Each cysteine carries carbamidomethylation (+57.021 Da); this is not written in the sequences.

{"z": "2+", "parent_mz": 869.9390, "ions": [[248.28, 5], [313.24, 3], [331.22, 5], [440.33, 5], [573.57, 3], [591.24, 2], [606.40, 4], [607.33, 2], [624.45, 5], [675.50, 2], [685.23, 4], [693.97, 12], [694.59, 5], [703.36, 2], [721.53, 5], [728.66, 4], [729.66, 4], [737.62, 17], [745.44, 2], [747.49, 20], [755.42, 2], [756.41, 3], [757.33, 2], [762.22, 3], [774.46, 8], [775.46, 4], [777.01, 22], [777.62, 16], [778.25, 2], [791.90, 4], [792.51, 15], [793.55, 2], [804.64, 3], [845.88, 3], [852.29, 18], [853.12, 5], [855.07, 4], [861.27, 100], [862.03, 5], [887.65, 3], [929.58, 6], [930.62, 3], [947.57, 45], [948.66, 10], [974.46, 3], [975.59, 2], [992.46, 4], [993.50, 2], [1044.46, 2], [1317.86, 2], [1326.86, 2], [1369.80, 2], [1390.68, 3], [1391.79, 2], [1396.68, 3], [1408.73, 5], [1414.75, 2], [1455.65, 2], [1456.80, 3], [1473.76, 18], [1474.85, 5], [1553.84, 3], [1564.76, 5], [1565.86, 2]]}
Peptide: APPSPLNDAESLSERR
Conf.: very likely, 90%
Molecular formula: C72H119N23O27
Explained intensity: 70%
Cleavages seen: 6 of 15
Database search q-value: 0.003
Observed mass: 1737.863 Da
Residues the ladder does not order: A1-P3, P5-D8, A9-E10, S11-E14
Peak labels:
248.28	b3-H2O+
313.24	y2-H2O+
331.22	y2+
693.97	y12++
737.62	y13++
747.49	y6+
774.46	b8-H2O+
777.01	y14-H2O++
792.51	b8+
793.55	b8+ isotope
861.27	p-H2O++
929.58	y8-H2O+
930.62	y8-H2O+ isotope
947.57	y8+
948.66	y8+ isotope
974.46	b10-H2O+
992.46	b10+
993.50	b10+ isotope
1044.46	y9-H2O+
1369.80	y12-NH3+
1390.68	b14-H2O+
1408.73	b14+
1456.80	y13-NH3+
1473.76	y13+
1474.85	y13+ isotope
1553.84	y14-NH3+
1564.76	b15+
1565.86	b15+ isotope

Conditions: This one is from Arabidopsis thaliana. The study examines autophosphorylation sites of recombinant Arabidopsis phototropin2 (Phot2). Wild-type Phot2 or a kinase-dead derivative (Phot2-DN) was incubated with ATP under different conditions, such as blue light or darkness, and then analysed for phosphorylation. Experimental condition: material: recombinant phototropin2 protein. Proteins were digested with trypsin. The spectra were recorded on LTQ Orbitrap. Fragment masses are of low resolution, good to about 0.5 m/z.